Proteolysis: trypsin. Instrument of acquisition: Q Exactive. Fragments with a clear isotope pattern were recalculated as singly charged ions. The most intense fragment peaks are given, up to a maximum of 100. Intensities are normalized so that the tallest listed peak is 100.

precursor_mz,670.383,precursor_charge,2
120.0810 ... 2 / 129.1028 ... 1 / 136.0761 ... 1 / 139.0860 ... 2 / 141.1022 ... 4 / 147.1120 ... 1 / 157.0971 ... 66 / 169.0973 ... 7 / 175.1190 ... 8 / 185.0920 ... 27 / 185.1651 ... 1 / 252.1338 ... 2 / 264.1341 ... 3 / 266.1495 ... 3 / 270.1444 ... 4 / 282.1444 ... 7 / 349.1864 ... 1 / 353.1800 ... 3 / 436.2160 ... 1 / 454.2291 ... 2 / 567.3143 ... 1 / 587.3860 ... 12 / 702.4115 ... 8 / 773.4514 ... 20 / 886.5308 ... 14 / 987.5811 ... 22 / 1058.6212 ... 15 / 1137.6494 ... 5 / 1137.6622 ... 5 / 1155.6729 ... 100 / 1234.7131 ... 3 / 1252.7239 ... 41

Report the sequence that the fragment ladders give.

Taking the precursor at m/z 670.383 with its charge of 2+, we get a neutral mass of 1338.751 Da.

y ions, from the C-terminus, starting at water plus a proton (19.018):
y1 175.1190: +156.1012 = R
y(n) 587.3860: +412.2670 = residues not identified by this step
y(n) 702.4115: +115.0255 = D
y(n) 773.4514: +71.0399 = A
y(n) 886.5308: +113.0794 = L/I
y(n) 987.5811: +101.0503 = T
y(n) 1058.6212: +71.0401 = A
y(n) 1155.6729: +97.0517 = P
y(n) 1252.7239: +97.0510 = P
From: last y ion; to: whole peptide (MH+); difference: 87.03 = S

b ions: N-terminus first, starting mass one proton (1.007):
b2 185.0920: +184.0847 = a gap, perhaps P + S
b3 282.1444: +97.0524 = P
b4 353.1800: +71.0356 = A
b5 454.2291: +101.0491 = T
b6 567.3143: +113.0852 = L/I

So far the sequence reads SPPATLAD<412.2670>R, with masses in place of the unread parts. I and L are not distinguished.

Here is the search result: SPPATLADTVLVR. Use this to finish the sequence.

412.2670 = TVLV (calculated 412.269)
Total: 1338.751 Da calculated, 1338.751 Da from the precursor.

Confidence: 0.99
Interpreted peaks:
mz,ion
141.1022,int(PA-CO)
157.0971,a2
169.0973,int(PA)
175.1190,y1
185.0920,b2
252.1338,int(PAT-H2O)
264.1341,b3-H2O
266.1495,int(PPA)
270.1444,int(PAT)
282.1444,b3
353.1800,b4
436.2160,b5-H2O
454.2291,b5
567.3143,b6
587.3860,y5
702.4115,y6
773.4514,y7
886.5308,y8
987.5811,y9
1058.6212,y10
1137.6622,y11-H2O
1155.6729,y11
1234.7131,y12-H2O
1252.7239,y12